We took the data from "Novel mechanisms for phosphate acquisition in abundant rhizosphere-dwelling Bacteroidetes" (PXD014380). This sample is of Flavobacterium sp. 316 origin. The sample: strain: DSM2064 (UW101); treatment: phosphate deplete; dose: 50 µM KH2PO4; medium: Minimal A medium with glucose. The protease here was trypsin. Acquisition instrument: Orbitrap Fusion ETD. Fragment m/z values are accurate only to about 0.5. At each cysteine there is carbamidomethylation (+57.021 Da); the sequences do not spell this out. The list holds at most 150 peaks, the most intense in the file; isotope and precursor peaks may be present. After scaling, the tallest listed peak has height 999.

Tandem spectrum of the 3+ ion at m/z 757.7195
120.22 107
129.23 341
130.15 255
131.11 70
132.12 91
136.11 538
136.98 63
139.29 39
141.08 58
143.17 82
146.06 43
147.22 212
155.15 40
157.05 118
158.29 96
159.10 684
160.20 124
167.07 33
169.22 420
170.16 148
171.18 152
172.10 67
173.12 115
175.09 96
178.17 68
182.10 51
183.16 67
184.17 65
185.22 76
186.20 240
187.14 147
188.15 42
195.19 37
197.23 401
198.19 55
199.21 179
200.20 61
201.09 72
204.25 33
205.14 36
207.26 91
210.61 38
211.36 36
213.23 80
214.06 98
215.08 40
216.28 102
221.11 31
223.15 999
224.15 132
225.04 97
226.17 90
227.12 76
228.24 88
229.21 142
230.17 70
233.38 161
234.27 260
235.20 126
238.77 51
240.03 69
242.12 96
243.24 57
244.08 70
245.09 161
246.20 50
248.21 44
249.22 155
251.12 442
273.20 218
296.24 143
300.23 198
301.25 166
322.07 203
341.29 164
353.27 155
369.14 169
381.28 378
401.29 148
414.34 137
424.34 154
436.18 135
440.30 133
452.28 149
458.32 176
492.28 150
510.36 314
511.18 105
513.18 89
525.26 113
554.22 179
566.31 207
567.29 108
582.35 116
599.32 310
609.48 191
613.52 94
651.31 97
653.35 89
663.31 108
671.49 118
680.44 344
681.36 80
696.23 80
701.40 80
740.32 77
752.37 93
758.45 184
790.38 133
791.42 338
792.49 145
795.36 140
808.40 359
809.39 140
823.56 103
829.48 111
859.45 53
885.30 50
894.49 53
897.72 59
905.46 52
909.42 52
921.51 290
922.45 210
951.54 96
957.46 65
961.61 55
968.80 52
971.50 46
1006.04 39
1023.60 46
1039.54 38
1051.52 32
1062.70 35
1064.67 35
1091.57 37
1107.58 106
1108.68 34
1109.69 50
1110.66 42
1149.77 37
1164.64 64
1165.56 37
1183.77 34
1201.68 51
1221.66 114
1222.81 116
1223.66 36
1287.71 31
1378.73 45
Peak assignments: 147.22 y1, 234.27 y2, 381.28 y3, 510.36 y4, 609.48 y5, 680.44 y6, 808.40 y7, 921.51 y8, 1107.58 y9, 1221.66 y10, 251.12 b2, 436.18 b4, 599.32 b5, 795.36 b7, 894.49 b8, 951.54 b9, 1164.64 b11, 129.23 y1-H2O, 492.28 y4-H2O, 791.42 y7-NH3, 223.15 a2, 120.22 imm. F, 136.11 imm. Y, 159.10 imm. W, 511.18 y4 isotope, 681.36 y6 isotope, 792.49 y7-NH3 isotope, 809.39 y7 isotope, 922.45 y8 isotope, 1108.68 y9 isotope, 1165.56 b11 isotope
Proposed sequence: SYANYPVVGVNWIQAVEFSK, near certain
Theoretical neutral mass: 2270.1372 Da; Mass error: -0.2 ppm; Matched intensity: 40%; Backbone bonds with an ion: 16 of 19; Peptide ends: one end was not made by the enzyme